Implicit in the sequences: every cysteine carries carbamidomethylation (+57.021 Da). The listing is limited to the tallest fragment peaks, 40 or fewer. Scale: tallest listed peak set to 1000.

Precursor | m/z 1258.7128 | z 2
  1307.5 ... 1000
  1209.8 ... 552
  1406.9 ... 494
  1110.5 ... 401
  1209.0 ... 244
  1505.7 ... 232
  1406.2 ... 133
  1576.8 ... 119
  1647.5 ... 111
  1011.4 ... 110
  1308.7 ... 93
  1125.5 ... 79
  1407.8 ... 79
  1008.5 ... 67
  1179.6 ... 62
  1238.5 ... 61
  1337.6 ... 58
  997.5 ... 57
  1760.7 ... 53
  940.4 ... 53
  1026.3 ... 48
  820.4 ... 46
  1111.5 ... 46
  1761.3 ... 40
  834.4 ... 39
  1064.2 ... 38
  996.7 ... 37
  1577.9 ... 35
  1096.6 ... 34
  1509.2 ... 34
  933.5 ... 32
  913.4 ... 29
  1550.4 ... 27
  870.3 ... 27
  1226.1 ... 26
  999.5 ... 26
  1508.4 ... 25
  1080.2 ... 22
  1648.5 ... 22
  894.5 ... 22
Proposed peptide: IFEPIGVIAAVVPTTNPTSTTIFK, probability 0.90
Modifications: none
Chemical formula: C118H190N26O34
Mass error: +6.9 ppm
Matched intensity: 70%
Backbone bonds with an ion: 8 of 23
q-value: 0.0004
Species: Anaerotignum neopropionicum
Measured neutral mass: 2515.411 Da
Annotated peaks:
894.5,y8
940.4,b9
1008.5,y9
1011.4,b10
1064.2,y21++
1110.5,b11
1111.5,b11 13C
1209.8,b12
1307.5,y12
1406.9,y13
1505.7,y14
1576.8,y15
1577.9,y15 13C
1647.5,y16
1648.5,y16 13C

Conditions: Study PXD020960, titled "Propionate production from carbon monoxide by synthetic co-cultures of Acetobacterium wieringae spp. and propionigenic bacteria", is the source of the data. Organisms in this study: Acetobacterium wieringae and Anaerotignum neopropionicum DSM 3847. Sample details: strain: Acetobacterium wieringae strain JM + Anaerotignum neopropionicum DSM 3847; material: cell pellet; treatment: carbon monoxide with 20 mM acetate; medium: basal medium with 1 mM formate, 0.1 g/L yeast extract, 20 mM acetate, CO/N2/CO2 (50:30:20) headspace; time: day 4; extract: SDS lysate, in-gel trypsin digest; fraction: gel slice 2. Cleavage enzyme: trypsin. How were the spectra acquired? On LTQ Orbitrap, using CID. MS2 resolution: low (0.5 m/z tolerance).